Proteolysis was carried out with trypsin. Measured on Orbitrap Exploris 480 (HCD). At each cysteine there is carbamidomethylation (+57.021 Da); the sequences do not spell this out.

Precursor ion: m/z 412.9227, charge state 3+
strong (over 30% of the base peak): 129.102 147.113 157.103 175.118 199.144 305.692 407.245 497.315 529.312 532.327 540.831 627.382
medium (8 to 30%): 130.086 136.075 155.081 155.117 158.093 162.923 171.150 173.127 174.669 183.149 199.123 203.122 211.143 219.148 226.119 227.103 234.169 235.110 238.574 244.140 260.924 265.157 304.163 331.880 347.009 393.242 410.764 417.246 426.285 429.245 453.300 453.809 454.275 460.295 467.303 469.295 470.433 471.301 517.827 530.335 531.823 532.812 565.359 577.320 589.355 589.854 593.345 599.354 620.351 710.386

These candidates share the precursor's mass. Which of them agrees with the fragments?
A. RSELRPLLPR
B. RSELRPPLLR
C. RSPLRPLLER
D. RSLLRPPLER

C, i.e. RSPLRPLLER.

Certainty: confident
Matched peaks:
* 175.118 = y1
* 304.163 = y2
* 417.246 = y3
* 530.335 = y4
* 627.382 = y5
* 497.315 = y8^2
* 331.880 = y8^3
* 540.831 = y9^2
* 244.140 = b2
* 454.275 = b4
* 305.692 = b5^2
* 410.764 = b7^2
* 467.303 = b8^2
* 531.823 = b9^2
* 158.093 = y1-17
* 593.345 = b5-17
* 426.285 = a4
* 407.245 = parent-17^3
* 183.149 = internal PL-28
* 211.143 = internal PL